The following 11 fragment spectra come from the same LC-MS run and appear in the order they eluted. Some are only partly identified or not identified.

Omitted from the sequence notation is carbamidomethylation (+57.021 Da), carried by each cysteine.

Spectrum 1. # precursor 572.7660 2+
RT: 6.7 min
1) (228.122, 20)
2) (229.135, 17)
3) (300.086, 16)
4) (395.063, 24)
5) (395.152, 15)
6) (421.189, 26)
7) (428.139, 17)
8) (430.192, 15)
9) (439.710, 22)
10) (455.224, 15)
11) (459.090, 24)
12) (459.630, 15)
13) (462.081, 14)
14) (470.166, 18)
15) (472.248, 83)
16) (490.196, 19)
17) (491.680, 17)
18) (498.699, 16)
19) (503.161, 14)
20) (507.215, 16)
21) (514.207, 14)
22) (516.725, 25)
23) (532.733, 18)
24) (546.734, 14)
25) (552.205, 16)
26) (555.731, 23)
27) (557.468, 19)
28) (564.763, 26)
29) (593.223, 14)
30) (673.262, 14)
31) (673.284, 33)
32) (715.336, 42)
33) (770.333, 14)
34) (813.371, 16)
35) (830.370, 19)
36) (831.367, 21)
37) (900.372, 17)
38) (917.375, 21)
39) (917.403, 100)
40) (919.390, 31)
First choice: LNSDQDPNNK
Certainty: 99%
Alternative assignments: none found
Modified residues: none
Matched intensity: 38%
Neutral mass: 1143.517 Da
Marked peaks: [(430.192, "b4"), (455.224, "y4-NH3"), (472.248, "y4"), (507.215, "y9-H2O²⁺"), (673.284, "b6"), (715.336, "y6"), (770.333, "b7"), (830.370, "y7"), (900.372, "y8-NH3"), (917.403, "y8")]

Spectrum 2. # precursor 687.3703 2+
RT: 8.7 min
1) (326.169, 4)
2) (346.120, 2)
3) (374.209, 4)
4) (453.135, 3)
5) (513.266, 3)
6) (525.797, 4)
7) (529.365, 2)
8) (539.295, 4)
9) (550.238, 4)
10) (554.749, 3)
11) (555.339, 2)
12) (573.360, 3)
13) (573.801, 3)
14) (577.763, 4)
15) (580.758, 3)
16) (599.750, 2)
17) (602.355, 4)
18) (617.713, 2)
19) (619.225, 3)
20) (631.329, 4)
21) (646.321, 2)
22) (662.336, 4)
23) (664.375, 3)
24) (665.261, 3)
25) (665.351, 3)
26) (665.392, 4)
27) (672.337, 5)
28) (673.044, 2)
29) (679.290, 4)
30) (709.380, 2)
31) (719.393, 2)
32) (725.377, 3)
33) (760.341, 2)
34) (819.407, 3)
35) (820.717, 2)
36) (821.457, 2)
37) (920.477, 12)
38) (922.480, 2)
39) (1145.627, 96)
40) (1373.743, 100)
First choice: IDPKTGETTQKR
Certainty: 80%
Alternative assignments: none found
Neutral mass: 1372.726 Da
Marked peaks: [(326.169, "b3"), (513.266, "int(PKTGE)"), (920.477, "y8"), (1145.627, "y10"), (1373.743, "precursor")]

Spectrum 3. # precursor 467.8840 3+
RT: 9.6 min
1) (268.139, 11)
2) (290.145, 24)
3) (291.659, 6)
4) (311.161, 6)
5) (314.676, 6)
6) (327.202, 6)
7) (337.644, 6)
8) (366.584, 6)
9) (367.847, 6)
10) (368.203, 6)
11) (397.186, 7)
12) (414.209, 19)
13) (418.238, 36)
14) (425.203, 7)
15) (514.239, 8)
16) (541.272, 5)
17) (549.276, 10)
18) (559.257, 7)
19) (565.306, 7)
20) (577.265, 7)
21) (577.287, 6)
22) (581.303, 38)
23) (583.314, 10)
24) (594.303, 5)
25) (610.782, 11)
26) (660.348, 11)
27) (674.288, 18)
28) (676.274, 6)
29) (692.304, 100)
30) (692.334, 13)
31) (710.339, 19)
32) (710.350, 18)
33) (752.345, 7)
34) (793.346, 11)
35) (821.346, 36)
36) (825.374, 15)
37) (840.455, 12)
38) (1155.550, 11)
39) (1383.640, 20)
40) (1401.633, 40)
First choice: ERQYDEYKDR
Certainty: 99%
Alternative assignments: none found
Modified residues: none
Matched intensity: 69%
Neutral mass: 1400.630 Da
Marked peaks: [(268.139, "b2-H2O"), (290.145, "y2"), (337.644, "b5-H2O²⁺"), (397.186, "b3-NH3"), (414.209, "b3"), (418.238, "y3"), (549.276, "a4"), (559.257, "b4-H2O"), (577.265, "b4"), (581.303, "y4"), (674.288, "b5-H2O"), (692.304, "b5"), (692.334, "y5-H2O"), (710.350, "y5"), (793.346, "a6"), (821.346, "b6"), (825.374, "y6"), (1401.633, "precursor")]

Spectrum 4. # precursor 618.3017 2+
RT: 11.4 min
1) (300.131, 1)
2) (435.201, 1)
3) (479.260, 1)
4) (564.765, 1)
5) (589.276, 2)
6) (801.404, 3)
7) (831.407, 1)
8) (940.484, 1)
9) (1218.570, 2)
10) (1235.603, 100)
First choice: YDRPVAETER
Certainty: 90%
Alternative assignments: none found
Modified residues: none
Matched intensity: 94%
Neutral mass: 1234.589 Da
Marked peaks: [(435.201, "b3"), (479.260, "y8²⁺"), (801.404, "y7"), (831.407, "b7"), (940.484, "y8-NH3"), (1235.603, "precursor")]

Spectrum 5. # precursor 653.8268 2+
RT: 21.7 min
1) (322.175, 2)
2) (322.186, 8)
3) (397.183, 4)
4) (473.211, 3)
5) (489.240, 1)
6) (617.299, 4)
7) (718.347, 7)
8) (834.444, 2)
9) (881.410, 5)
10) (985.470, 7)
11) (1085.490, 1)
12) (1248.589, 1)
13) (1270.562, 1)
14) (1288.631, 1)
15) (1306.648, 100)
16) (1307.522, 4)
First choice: SRNDQVAVDFR
Certainty: 60%
Alternative assignments: none found
Neutral mass: 1305.639 Da
Marked peaks: [(322.186, "y2"), (473.211, "b4"), (834.444, "y7"), (985.470, "b9"), (1306.648, "precursor")]
Likely co-fragmented peptide: YGGFYTQDQAR (2+), giving y4 489.240, y5 617.299, y6 718.347, y7 881.410

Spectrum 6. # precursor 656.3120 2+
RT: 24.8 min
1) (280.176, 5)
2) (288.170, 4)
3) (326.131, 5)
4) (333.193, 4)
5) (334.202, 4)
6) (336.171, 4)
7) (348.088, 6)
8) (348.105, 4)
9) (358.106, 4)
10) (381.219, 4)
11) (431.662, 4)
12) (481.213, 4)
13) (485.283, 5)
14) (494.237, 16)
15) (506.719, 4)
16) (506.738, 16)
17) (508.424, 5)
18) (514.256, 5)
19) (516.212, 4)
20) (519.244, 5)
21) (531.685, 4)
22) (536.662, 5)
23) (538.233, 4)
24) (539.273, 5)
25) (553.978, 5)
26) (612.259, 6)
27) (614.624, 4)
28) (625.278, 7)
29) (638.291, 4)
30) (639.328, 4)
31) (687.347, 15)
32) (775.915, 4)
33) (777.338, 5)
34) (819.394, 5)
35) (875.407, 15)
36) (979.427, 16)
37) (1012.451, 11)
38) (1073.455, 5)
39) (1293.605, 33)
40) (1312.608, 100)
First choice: EAVHGMPAADWK
Certainty: 90%
Alternative assignments: none found
Modified residues: none
Matched intensity: 27%
Neutral mass: 1310.609 Da
Marked peaks: [(326.131, "int(HGM)"), (333.193, "y2"), (481.213, "b10-H2O²⁺"), (494.237, "b5"), (506.738, "y9²⁺"), (625.278, "b6"), (687.347, "y6"), (875.407, "y8"), (979.427, "b10")]

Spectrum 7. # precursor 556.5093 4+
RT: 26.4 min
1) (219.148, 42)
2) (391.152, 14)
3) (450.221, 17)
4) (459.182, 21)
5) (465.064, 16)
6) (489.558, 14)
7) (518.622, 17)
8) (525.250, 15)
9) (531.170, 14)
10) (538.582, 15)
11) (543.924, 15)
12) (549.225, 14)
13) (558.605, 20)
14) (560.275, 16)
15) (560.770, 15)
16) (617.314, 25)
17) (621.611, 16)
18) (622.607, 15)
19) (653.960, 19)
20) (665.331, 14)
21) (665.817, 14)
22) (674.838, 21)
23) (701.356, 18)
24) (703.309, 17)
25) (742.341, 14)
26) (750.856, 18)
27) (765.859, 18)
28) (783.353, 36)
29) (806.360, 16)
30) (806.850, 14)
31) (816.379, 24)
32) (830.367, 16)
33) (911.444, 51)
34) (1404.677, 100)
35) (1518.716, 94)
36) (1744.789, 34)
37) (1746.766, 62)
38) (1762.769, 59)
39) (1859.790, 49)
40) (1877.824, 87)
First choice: FVVDDENGDLAHKDESFASK
Certainty: 90%
Alternative assignments: none found
Modified residues: none
Matched intensity: 55%
Neutral mass: 2222.008 Da
Marked peaks: [(219.148, "a2"), (560.275, "y10²⁺"), (665.331, "y12-H2O²⁺"), (665.817, "y12-NH3²⁺"), (750.856, "y14-H2O²⁺"), (783.353, "y7"), (911.444, "y8"), (1404.677, "y13"), (1518.716, "y14"), (1744.789, "y16-H2O"), (1762.769, "y16"), (1859.790, "y17-H2O"), (1877.824, "y17")]

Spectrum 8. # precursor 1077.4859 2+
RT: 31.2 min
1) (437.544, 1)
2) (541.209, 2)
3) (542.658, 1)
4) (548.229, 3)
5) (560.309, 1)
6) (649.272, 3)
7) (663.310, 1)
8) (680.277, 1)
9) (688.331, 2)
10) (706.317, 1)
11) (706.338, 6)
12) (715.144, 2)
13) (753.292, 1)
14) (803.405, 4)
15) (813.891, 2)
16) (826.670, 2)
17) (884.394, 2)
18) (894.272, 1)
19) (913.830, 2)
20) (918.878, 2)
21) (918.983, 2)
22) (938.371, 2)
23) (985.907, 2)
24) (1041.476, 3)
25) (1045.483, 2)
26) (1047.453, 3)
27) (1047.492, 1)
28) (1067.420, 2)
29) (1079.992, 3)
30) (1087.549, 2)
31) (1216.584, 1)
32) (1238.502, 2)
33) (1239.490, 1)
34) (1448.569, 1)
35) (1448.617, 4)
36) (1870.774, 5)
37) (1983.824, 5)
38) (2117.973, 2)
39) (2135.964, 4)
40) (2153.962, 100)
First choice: AVLSTSM(ox)PLGNETGMTDEER
Certainty: 90%
Alternative assignments: none found
Modified residues: oxidation on M7
Matched intensity: 76%
Neutral mass: 2152.957 Da
Marked peaks: [(548.229, "y4"), (649.272, "y5"), (688.331, "b7-H2O"), (706.338, "b7"), (803.405, "b8"), (938.371, "y8"), (1045.483, "precursor-CH4SO²⁺"), (1067.420, "y9"), (1087.549, "b11"), (1216.584, "b12"), (1238.502, "y11"), (1448.617, "y13"), (1870.774, "y17"), (1983.824, "y18"), (2153.962, "precursor")]

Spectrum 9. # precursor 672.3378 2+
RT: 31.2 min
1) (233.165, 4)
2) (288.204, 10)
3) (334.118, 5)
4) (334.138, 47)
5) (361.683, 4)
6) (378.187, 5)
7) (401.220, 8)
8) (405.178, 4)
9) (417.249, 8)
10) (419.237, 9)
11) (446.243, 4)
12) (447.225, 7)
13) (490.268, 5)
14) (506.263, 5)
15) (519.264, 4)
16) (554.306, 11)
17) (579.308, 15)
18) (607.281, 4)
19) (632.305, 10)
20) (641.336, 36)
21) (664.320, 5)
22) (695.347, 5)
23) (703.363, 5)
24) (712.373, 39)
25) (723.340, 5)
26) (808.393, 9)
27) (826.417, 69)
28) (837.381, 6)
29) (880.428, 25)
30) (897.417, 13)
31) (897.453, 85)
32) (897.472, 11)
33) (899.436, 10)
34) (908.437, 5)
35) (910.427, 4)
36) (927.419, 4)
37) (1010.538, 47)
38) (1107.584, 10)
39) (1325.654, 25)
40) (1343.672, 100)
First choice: ADFLANASHELR
Certainty: 99%
Alternative assignments: none found
Modified residues: none
Matched intensity: 78%
Neutral mass: 1342.661 Da
Marked peaks: [(288.204, "y2"), (334.138, "b3"), (417.249, "y3"), (446.243, "int(FLAN)"), (447.225, "b4"), (554.306, "y4"), (579.308, "y10²⁺"), (632.305, "b6"), (641.336, "y5"), (695.347, "y6-NH3"), (712.373, "y6"), (826.417, "y7"), (880.428, "y8-NH3"), (897.453, "y8"), (899.436, "a9"), (927.419, "b9"), (1010.538, "y9"), (1343.672, "precursor")]

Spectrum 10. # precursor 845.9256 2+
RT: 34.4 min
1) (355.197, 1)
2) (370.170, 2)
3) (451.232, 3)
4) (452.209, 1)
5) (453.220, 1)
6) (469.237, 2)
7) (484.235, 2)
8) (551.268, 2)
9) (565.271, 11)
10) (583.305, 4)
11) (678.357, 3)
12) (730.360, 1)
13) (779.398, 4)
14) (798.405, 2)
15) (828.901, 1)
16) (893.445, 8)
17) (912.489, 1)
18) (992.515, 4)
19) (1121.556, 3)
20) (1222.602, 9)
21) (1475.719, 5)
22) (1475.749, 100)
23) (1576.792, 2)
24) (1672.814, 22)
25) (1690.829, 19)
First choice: NTPGVTEVNTIGGFER
Certainty: 99%
Alternative assignments: none found
Modified residues: none
Matched intensity: 84%
Neutral mass: 1689.837 Da
Marked peaks: [(355.197, "int(TPGV)"), (370.170, "b4"), (451.232, "y3"), (452.209, "b5-NH3"), (469.237, "b5"), (484.235, "int(PGVTE)"), (565.271, "y5"), (583.305, "int(PGVTEV)"), (678.357, "y6"), (779.398, "y7"), (798.405, "b8"), (893.445, "y8"), (992.515, "y9"), (1121.556, "y10"), (1222.602, "y11"), (1475.749, "y14"), (1576.792, "y15"), (1690.829, "precursor")]

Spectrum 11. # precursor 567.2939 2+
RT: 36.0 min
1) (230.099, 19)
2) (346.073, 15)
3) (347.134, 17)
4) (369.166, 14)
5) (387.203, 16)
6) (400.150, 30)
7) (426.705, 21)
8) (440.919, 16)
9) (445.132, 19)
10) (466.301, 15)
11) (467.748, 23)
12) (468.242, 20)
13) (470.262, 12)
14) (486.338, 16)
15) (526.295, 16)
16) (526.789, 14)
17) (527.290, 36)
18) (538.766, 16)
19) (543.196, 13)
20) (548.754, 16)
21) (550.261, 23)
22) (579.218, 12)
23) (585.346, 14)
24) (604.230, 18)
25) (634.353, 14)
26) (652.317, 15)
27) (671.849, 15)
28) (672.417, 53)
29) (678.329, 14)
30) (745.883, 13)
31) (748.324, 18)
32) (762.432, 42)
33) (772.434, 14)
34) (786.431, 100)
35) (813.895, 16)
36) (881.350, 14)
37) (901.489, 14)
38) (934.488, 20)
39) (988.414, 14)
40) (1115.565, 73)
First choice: QAM(ox)DWVVLR
Certainty: 95%
Alternative assignments: none found
Modified residues: oxidation on M3
Matched intensity: 17%
Neutral mass: 1132.573 Da
Marked peaks: [(347.134, "b3"), (445.132, "b4-NH3"), (467.748, "y7²⁺"), (486.338, "y4"), (672.417, "y5"), (934.488, "y7")]

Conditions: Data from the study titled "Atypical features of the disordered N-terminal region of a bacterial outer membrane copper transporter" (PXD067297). The sample was prepared from Caulobacter vibrioides NA1000. Experimental condition: strain: NA1000; medium: PYE. The peptides come from proteins digested with trypsin. MS instrument: timsTOF Pro.